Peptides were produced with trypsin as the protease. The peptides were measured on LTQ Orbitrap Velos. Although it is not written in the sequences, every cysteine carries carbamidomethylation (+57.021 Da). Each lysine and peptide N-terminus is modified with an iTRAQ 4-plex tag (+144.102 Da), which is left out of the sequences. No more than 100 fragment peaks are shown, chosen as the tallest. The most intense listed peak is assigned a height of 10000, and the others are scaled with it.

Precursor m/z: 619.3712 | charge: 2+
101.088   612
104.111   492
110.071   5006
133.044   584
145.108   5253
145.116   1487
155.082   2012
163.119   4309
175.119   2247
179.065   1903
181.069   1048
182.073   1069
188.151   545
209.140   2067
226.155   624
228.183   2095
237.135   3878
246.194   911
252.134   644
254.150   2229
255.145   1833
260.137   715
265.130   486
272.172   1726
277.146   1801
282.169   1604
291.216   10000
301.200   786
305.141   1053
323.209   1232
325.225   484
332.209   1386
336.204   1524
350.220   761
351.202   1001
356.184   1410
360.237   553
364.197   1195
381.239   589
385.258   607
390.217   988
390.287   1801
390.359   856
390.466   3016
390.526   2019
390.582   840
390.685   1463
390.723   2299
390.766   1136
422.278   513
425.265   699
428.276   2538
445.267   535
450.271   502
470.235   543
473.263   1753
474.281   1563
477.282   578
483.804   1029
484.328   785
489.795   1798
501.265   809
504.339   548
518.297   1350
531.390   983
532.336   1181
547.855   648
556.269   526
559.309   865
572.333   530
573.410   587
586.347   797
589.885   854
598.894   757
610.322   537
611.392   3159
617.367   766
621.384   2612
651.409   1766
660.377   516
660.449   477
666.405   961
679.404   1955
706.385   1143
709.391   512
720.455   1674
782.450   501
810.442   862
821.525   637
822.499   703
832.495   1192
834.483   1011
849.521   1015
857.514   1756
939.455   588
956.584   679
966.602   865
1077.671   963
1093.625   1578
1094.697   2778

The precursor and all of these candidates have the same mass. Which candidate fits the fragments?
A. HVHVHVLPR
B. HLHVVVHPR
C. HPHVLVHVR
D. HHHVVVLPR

(A)

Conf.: 99%
Fragment ions:
110.071 → imm H
175.119 → y1
255.145 → y2-NH3
272.172 → y2
282.169 → b1
381.239 → b2
385.258 → y3
484.328 → y4
518.297 → b3
617.367 → b4
621.384 → y5
720.455 → y6
857.514 → y7
956.584 → y8